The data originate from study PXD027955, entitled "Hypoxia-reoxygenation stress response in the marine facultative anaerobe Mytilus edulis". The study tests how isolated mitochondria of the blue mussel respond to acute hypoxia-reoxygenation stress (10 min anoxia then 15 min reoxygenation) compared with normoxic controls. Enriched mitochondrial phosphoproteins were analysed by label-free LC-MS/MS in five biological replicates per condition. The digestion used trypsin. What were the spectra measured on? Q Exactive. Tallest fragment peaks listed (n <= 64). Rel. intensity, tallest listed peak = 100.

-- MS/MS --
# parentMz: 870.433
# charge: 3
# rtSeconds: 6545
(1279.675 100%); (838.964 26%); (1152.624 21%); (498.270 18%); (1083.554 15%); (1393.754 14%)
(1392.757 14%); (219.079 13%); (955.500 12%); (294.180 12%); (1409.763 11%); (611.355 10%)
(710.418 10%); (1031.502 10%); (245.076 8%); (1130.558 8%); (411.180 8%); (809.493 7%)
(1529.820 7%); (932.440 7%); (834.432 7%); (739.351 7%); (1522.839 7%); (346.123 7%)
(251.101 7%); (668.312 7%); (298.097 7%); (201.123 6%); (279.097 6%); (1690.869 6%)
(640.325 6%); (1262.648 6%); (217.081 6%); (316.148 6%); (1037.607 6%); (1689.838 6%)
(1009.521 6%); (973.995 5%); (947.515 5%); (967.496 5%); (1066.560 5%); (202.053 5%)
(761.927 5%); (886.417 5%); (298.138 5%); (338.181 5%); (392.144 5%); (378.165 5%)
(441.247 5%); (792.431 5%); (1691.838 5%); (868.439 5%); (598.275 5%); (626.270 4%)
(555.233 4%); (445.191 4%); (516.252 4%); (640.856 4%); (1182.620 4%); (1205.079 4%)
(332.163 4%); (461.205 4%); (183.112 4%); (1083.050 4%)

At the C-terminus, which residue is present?
That is arginine (R).

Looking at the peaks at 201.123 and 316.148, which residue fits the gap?
The step is 115.025; aspartate (D) has residue mass 115.027 and matches it.

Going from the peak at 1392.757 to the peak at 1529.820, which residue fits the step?
The match is histidine (H): gap 137.063, residue mass 137.059.

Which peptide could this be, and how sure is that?
VTDEFASAVC[Carbamidomethyl]HLPVQYNQVIYR - 99%

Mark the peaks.
1279.675 (y10), 1083.554 (y8), 1393.754 (y11 isotope), 1392.757 (y11), 955.500 (y7), 411.180 (internal-C[Carbamidomethyl]HL), 1529.820 (y12), 346.123 (internal-TDE), 201.123 (b2), 1262.648 (y10-NH3), 316.148 (b3), 1689.838 (y13), 1009.521 (y17 2+), 973.995 (y16 2+), 298.138 (b3-H2O), 338.181 (y2), 392.144 (internal-DEF), 792.431 (y6), 445.191 (b4), 1182.620 (y9), 1205.079 (y20 2+), 183.112 (b2-H2O), 1083.050 (y18 2+)
Probable second peptide in the scan: AM[Oxidation]IEKDEVVVIGFFK, 2+, precursor 870.97. Ions: 219.079 (b2), 294.180 (y2), 332.163 (b3), 441.247 (y3), 461.205 (b4), 498.270 (y4), 611.355 (y5), 710.418 (y6), 809.493 (y7), 932.440 (b8), 1031.502 (b9), 1152.624 (y10), 1409.763 (y12), 1522.839 (y13)